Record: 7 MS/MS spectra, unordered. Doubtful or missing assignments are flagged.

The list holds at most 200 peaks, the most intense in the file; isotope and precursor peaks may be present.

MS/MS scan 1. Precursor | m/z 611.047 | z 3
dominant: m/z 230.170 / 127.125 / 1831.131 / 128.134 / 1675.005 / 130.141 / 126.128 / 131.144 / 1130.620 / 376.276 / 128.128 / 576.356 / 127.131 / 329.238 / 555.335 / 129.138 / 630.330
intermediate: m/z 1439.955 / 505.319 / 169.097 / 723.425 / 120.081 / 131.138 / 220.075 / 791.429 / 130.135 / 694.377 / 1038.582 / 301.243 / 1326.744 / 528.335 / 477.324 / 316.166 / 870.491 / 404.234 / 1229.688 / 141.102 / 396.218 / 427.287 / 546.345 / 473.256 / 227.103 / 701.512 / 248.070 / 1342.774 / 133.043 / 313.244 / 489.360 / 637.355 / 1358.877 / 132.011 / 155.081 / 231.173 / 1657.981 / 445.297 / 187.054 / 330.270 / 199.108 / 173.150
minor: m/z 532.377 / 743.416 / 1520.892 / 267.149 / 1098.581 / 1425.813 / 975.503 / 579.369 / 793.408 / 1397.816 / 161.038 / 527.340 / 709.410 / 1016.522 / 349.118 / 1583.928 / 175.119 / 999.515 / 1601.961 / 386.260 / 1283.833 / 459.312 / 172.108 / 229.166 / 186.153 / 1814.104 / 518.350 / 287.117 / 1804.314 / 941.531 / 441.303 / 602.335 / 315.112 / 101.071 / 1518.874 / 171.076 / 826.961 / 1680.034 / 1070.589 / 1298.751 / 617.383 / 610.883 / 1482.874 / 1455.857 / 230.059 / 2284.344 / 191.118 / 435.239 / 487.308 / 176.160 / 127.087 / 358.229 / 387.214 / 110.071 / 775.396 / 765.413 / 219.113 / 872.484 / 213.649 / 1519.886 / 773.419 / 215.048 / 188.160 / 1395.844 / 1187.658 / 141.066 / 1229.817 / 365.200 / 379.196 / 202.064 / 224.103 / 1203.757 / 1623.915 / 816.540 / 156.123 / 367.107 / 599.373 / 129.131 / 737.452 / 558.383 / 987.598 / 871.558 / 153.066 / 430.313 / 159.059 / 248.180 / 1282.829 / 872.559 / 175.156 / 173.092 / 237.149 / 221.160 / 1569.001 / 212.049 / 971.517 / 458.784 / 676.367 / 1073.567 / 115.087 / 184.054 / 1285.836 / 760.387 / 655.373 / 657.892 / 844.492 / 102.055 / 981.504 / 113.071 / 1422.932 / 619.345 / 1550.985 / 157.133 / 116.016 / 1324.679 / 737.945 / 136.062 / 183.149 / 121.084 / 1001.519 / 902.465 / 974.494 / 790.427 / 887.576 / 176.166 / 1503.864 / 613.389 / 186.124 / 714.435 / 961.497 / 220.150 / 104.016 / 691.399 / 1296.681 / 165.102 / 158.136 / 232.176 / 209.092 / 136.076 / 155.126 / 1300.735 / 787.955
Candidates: {"[TMT6plex]-QDNK[TMT6plex]ADVILK[TMT6plex]": "70%"}
Fragment ions:
101.071 imm. Q
126.128 reporter
127.125 reporter
127.131 reporter
128.128 reporter
128.134 reporter
129.131 reporter
129.138 reporter
130.135 reporter
130.141 reporter
131.138 reporter
131.144 reporter
230.170 cleaved tag
231.173 cleaved tag M+1
232.176 cleaved tag M+2
358.229 b1
376.276 y1
473.256 b2
489.360 y2
701.512 y4
737.452 y9++
816.540 y5
887.576 y6
1130.620 b6
1229.688 b7
1342.774 b8
1358.877 y8
1455.857 b9
1831.131 p

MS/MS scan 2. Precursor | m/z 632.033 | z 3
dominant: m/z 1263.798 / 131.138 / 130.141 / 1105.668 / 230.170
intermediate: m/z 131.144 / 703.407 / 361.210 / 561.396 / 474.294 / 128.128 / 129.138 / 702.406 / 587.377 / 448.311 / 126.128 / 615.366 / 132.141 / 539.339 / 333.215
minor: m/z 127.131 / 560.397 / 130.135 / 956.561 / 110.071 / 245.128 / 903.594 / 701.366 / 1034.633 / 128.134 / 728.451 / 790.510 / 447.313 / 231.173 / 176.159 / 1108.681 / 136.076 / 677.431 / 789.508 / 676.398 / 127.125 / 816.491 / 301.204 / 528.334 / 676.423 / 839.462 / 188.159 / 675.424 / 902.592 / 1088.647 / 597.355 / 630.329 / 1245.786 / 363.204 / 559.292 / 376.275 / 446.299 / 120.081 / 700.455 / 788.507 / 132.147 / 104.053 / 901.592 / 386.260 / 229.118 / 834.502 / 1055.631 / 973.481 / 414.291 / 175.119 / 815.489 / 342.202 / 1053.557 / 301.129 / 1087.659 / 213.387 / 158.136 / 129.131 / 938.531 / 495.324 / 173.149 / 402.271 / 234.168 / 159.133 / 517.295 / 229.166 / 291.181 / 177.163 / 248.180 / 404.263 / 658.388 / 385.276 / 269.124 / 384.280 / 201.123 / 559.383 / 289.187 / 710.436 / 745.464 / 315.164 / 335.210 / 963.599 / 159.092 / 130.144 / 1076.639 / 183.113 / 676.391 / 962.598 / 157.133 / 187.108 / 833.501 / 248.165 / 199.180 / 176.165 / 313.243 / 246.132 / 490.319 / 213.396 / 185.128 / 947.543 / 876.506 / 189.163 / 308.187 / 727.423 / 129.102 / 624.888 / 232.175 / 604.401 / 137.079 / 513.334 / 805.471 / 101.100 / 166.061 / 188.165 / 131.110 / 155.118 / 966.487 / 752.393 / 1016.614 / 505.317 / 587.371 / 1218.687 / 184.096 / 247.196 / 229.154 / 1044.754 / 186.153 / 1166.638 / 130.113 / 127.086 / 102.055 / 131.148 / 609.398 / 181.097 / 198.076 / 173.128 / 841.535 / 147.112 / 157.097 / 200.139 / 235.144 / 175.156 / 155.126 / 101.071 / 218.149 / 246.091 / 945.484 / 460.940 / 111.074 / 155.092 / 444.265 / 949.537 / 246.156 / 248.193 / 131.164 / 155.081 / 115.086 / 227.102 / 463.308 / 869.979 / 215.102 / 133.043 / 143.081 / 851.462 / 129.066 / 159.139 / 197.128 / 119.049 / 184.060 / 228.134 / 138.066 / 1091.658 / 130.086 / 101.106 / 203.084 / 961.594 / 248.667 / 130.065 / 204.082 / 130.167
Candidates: {"[TMT6plex]-ALNSIIDVYHK[TMT6plex]Y": "90%"}
Modified residues: a TMT 6/10/11-plex tag on the N-terminus and a TMT 6/10/11-plex tag on K11
Bonds covered: 10 of 11
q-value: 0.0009
Species: Homo sapiens
Order taken from the database: K11-Y12
Fragment ions:
110.071 imm. H
111.074 imm. H M+1
126.128 reporter
127.125 reporter
127.131 reporter
128.128 reporter
128.134 reporter
129.131 reporter
129.138 reporter
130.135 reporter
130.141 reporter
130.144 reporter
131.138 reporter
131.144 reporter
131.148 reporter
136.076 imm. Y
137.079 imm. Y M+1
230.170 cleaved tag
231.173 cleaved tag M+1
232.175 cleaved tag M+2
301.204 b1
414.291 b2
528.334 b3
539.339 y2
587.371 a4
597.355 b4-H2O
615.366 b4
658.388 y3-H2O
676.398 y3
700.455 a5
710.436 b5-H2O
728.451 b5
839.462 y4
841.535 b6
938.531 y5
947.543 p++
956.561 b7
1053.557 y6
1055.631 b8
1166.638 y7
1218.687 b9

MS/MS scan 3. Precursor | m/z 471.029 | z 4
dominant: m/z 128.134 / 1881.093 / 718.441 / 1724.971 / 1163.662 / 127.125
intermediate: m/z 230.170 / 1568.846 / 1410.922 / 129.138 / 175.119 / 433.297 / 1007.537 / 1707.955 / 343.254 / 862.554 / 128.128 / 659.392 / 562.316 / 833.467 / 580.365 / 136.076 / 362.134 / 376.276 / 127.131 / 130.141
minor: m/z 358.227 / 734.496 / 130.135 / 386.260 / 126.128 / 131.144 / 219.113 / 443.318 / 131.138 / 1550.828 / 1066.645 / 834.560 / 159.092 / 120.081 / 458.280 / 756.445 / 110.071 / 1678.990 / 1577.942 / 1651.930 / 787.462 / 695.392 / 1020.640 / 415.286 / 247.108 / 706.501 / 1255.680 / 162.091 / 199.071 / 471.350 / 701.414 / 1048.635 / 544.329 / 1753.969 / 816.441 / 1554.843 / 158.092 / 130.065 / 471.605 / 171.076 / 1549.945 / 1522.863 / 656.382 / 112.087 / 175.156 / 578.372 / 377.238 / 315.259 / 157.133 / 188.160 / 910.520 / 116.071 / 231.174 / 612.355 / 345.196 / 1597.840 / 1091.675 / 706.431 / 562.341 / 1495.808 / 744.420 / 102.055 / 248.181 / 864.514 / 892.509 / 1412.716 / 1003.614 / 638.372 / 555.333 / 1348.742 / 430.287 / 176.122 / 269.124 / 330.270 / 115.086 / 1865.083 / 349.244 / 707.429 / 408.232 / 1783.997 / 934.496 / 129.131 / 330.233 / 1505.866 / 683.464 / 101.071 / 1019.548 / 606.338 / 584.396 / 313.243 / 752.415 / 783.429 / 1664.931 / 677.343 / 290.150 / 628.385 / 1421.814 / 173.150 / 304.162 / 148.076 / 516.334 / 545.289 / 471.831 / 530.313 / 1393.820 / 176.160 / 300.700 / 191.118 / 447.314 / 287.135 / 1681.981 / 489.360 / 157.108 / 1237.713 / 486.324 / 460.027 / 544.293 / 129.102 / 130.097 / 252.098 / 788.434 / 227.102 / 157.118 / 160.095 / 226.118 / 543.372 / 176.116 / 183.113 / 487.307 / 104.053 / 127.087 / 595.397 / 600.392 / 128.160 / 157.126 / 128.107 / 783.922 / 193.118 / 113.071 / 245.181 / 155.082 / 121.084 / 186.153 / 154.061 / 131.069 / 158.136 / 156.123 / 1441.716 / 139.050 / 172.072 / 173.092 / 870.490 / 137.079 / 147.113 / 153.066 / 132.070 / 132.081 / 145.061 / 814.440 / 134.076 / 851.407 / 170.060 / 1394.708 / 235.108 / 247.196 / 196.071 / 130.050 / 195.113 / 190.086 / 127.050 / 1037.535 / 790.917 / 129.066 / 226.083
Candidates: {"[TMT6plex]-FK[TMT6plex]QWN[Deamidated]GK[TMT6plex]ER": "99%"}
Modified residues: a TMT 6/10/11-plex tag on the N-terminus, a TMT 6/10/11-plex tag on K2, deamidation on N5 and a TMT 6/10/11-plex tag on K7
Bonds covered: 7 of 8
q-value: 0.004
Species: Homo sapiens
Order taken from the database: G6-K7
Fragment ions:
101.071 imm. Q
102.055 imm. E
112.087 imm. R-NH3
120.081 imm. F
121.084 imm. F M+1
126.128 reporter
127.125 reporter
127.131 reporter
128.128 reporter
128.134 reporter
129.131 reporter
129.138 reporter
130.135 reporter
130.141 reporter
131.138 reporter
131.144 reporter
157.108 y1-H2O
158.092 y1-NH3
159.092 imm. W
160.095 imm. W M+1
175.119 y1
176.122 y1 M+1
230.170 cleaved tag
231.174 cleaved tag M+1
287.135 y2-NH3
304.162 y2
349.244 a1
377.238 b1
408.232 y5-H2O++
530.313 internal N[Deamidated]GK[TMT6plex]
544.329 internal GK[TMT6plex]E
701.414 y4-NH3
706.501 a2
718.441 y4
734.496 b2
744.420 y8-NH3++
816.441 y5-NH3
833.467 y5
834.560 a3
862.554 b3
1019.548 y6
1020.640 a4
1048.635 b4
1163.662 b5
1549.945 a7
1577.942 b7
1881.093 p

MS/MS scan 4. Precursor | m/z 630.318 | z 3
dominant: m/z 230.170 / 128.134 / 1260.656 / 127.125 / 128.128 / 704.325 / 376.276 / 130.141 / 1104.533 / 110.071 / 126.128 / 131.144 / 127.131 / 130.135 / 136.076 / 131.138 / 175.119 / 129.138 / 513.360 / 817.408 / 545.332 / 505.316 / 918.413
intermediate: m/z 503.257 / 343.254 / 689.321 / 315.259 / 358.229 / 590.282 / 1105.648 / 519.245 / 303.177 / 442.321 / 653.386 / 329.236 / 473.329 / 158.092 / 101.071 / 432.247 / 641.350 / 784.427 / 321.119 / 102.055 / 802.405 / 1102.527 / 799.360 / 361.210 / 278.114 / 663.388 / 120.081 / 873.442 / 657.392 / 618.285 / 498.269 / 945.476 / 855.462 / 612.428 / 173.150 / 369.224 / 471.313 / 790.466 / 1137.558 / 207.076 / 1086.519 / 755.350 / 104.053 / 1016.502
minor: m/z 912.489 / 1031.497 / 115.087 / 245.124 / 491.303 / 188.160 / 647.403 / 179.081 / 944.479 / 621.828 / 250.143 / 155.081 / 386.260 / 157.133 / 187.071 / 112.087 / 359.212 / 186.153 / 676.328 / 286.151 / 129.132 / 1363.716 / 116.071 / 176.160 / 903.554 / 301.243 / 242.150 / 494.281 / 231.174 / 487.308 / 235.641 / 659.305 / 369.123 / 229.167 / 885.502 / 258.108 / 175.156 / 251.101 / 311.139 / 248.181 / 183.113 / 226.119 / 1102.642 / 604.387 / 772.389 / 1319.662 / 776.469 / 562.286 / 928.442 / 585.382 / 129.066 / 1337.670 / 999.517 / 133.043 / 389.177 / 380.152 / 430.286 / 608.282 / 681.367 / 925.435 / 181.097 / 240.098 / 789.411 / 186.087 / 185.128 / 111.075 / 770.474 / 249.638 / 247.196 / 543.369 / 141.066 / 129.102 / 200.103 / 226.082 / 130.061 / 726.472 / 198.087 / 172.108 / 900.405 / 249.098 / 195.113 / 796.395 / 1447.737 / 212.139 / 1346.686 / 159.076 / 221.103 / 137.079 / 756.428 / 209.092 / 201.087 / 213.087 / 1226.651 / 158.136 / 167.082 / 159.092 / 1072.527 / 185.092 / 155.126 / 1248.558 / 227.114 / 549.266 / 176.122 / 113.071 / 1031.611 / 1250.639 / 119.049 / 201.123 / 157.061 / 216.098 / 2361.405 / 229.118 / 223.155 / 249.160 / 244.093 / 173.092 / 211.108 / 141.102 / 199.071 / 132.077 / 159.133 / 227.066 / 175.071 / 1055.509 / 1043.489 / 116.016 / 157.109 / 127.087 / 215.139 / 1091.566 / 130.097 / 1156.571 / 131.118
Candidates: {"[TMT6plex]-Q[Deamidated]C[Carbamidomethyl]ANLQAAIADAEQR": "99%"}
Modified residues: a TMT 6/10/11-plex tag on the N-terminus, deamidation on Q1 and carbamidomethylation on C2
Bonds covered: 13 of 14
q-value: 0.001
Order taken from the database: A12-E13
Fragment ions:
101.071 imm. Q
102.055 imm. E
112.087 imm. R-NH3
126.128 reporter
127.125 reporter
127.131 reporter
128.128 reporter
128.134 reporter
129.132 reporter
129.138 reporter
130.135 reporter
130.141 reporter
131.138 reporter
131.144 reporter
133.043 imm. C(cam)
157.109 y1-H2O
158.092 y1-NH3
175.119 y1
176.122 y1 M+1
230.170 cleaved tag
231.174 cleaved tag M+1
258.108 internal ADA
286.151 y2-NH3
303.177 y2
359.212 b1
503.257 y4
519.245 b2
562.286 a3
590.282 b3
618.285 y5
676.328 a4
689.321 y6
704.325 b4
789.411 a5
802.405 y7
817.408 b5
873.442 y8
928.442 b6-NH3
944.479 y9
1016.502 b7
1055.509 y10-NH3

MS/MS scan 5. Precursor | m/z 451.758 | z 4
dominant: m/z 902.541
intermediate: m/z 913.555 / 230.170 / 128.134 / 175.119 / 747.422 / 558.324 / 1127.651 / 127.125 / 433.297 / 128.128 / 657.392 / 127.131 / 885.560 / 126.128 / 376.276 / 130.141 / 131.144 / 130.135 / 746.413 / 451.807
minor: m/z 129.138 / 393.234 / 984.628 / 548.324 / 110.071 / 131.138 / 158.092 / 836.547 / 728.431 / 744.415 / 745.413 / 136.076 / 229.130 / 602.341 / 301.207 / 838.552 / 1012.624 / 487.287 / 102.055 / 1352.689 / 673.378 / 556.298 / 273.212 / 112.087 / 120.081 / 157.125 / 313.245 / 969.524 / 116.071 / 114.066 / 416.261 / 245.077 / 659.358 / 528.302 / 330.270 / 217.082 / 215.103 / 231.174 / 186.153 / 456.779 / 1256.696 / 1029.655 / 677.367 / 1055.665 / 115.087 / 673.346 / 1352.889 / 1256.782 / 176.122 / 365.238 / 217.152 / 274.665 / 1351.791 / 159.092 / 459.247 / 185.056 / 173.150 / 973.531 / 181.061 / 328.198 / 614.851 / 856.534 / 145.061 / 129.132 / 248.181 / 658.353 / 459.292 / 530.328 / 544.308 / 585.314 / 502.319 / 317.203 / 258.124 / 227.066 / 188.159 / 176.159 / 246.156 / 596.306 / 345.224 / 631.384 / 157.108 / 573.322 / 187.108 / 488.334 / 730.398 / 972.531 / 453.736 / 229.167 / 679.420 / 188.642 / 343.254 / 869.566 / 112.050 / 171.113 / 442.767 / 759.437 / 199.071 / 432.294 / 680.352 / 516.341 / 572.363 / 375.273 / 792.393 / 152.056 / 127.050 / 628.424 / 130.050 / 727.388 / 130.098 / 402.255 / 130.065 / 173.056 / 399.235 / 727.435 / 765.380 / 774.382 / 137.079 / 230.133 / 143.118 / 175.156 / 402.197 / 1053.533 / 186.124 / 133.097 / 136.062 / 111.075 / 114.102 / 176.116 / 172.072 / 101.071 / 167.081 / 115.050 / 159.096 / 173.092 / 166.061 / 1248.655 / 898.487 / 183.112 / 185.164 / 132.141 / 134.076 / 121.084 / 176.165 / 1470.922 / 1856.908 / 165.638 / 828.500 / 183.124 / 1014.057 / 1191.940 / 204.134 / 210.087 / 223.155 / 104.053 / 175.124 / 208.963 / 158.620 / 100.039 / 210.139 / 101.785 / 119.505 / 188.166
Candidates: {"[TMT6plex]-YYK[TMT6plex]VDEN[Deamidated]GK[TMT6plex]": "99%"}
Modified residues: a TMT 6/10/11-plex tag on the N-terminus, a TMT 6/10/11-plex tag on K3, deamidation on N7 and a TMT 6/10/11-plex tag on K9
Bonds covered: 8 of 8
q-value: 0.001
Species: Homo sapiens
Order taken from the database: none
Fragment ions:
102.055 imm. E
126.128 reporter
127.125 reporter
127.131 reporter
128.128 reporter
128.134 reporter
129.132 reporter
129.138 reporter
130.135 reporter
130.141 reporter
131.138 reporter
131.144 reporter
132.141 reporter M+1
136.076 imm. Y
137.079 imm. Y M+1
188.642 y1++
217.152 y2++
230.170 cleaved tag
231.174 cleaved tag M+1
274.665 y3++
365.238 a1
376.276 y1
393.234 b1
433.297 y2
528.302 a2
548.324 y3
556.298 b2
572.363 internal K[TMT6plex]VD
659.358 y4-H2O
677.367 y4
774.382 y5-H2O
792.393 y5
885.560 a3
913.555 b3
984.628 a4
1012.624 b4
1127.651 b5
1256.696 b6

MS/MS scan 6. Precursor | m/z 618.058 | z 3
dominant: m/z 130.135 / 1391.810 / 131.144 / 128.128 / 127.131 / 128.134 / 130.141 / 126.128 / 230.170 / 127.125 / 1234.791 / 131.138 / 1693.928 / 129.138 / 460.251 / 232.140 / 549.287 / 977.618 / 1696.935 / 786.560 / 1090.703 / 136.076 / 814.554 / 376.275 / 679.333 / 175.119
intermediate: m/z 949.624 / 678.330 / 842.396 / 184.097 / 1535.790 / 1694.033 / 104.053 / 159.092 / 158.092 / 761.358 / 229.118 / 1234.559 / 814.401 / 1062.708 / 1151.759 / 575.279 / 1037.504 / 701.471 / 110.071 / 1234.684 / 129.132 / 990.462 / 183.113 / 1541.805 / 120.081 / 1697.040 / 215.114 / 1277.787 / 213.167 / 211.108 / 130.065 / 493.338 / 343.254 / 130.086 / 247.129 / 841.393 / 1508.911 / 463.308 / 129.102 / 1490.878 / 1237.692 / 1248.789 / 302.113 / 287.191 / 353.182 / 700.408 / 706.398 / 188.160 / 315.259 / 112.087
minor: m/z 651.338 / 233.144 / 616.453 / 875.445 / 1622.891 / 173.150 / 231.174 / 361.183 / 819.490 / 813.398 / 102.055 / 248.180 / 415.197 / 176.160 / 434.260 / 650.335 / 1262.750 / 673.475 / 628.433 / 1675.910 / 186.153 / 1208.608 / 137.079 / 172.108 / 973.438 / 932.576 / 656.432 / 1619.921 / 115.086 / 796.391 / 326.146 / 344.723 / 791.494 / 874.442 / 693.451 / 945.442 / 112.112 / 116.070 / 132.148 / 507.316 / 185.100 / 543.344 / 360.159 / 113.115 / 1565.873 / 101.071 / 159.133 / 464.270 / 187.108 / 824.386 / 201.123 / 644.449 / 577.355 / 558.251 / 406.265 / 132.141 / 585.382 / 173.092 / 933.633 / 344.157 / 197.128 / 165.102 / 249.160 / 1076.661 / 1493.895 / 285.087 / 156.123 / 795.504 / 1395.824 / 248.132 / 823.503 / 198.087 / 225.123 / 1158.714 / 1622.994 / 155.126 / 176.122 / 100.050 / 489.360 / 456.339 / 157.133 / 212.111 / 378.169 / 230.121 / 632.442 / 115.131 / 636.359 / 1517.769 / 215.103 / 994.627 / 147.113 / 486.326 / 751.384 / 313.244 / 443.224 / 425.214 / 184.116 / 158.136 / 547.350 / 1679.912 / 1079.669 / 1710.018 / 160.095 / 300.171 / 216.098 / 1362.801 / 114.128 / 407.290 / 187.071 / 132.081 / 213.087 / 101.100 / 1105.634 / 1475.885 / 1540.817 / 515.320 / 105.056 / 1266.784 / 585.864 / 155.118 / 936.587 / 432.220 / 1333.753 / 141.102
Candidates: no confident match

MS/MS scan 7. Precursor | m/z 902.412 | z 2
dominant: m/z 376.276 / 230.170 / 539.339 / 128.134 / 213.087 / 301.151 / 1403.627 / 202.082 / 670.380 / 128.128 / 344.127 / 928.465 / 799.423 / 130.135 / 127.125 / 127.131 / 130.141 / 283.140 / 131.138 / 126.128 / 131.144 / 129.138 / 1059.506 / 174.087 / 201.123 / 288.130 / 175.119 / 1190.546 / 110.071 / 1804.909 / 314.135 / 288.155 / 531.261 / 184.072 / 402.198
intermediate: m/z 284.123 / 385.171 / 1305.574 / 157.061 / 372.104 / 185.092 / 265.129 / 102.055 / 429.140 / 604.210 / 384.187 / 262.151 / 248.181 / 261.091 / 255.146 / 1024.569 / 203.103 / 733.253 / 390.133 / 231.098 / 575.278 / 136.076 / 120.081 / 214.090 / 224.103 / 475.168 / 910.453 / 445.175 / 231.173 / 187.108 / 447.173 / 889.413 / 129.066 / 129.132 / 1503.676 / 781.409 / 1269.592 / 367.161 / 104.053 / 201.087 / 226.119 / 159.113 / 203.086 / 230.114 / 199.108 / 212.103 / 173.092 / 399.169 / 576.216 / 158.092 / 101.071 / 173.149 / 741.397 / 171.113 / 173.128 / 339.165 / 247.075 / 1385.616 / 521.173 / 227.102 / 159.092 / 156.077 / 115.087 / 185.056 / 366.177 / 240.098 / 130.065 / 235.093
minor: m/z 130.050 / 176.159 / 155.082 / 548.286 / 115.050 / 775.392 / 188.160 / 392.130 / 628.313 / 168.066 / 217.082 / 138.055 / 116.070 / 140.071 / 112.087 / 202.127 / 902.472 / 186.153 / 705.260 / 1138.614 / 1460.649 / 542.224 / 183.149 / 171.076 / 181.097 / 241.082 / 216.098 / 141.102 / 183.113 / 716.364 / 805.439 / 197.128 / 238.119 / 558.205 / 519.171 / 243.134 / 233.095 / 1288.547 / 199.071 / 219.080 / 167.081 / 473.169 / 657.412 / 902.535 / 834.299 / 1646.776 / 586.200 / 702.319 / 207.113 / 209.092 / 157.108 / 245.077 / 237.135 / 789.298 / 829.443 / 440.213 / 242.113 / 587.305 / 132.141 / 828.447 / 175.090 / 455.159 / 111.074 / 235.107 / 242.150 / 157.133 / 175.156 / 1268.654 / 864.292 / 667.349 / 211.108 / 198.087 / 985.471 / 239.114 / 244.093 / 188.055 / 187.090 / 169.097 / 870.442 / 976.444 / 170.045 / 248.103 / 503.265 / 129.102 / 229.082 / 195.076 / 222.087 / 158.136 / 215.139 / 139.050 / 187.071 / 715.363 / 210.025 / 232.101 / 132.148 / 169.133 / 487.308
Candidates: {"NSVTPDMMEEMYK[TMT6plex]": "99%"}
Modified residues: a TMT 6/10/11-plex tag on K13
Bonds covered: 11 of 12
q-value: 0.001
Species: Homo sapiens
Order taken from the database: N1-S2
Fragment ions:
102.055 imm. E
104.053 imm. M
126.128 reporter
127.125 reporter
127.131 reporter
128.128 reporter
128.134 reporter
129.132 reporter
129.138 reporter
130.135 reporter
130.141 reporter
131.138 reporter
131.144 reporter
132.141 reporter M+1
132.148 reporter M+1
136.076 imm. Y
159.113 internal SV-CO
169.097 internal SV-H2O
171.113 internal TP-CO
173.128 internal VT-CO
174.087 a2
175.090 a2 M+1
181.097 internal TP-H2O
183.113 internal VT-H2O
184.072 b2-H2O
185.056 b2-NH3
185.092 internal PD-CO
187.108 internal SV
199.108 internal TP
201.123 internal VT
202.082 b2
202.127 internal VT M+1
203.086 b2 M+1
213.087 internal PD
214.090 internal PD M+1
219.080 internal DM-CO
230.170 cleaved tag
231.173 cleaved tag M+1
233.095 internal ME-CO
247.075 internal DM
261.091 internal ME
283.140 b3-H2O
284.123 b3-NH3
288.155 internal SVT
301.151 b3
314.135 internal TPD
344.127 internal PDM
376.276 y1
384.187 b4-H2O
385.171 b4-NH3
390.133 internal MEE
392.130 internal MME
402.198 b4
445.175 internal TPDM
475.168 internal PDMM
521.173 internal MMEE
539.339 y2
604.210 internal PDMME
670.380 y3
733.253 internal PDMMEE
781.409 y4-H2O
799.423 y4
910.453 y5-H2O
928.465 y5
1059.506 y6
1190.546 y7
1288.547 y8-NH3
1305.574 y8
1503.676 y10

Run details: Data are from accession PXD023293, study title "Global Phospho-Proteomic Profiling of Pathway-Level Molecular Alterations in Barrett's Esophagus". The analysed material came from Homo sapiens. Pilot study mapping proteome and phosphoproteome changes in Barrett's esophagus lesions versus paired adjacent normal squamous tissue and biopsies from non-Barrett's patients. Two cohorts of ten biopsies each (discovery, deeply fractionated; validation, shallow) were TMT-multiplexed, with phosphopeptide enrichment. Proteolytic enzyme: trypsin. Measured on Q Exactive HF-X. These are deconvoluted peaks, so an ion of higher charge, the precursor included, can appear at its 1+ m/z.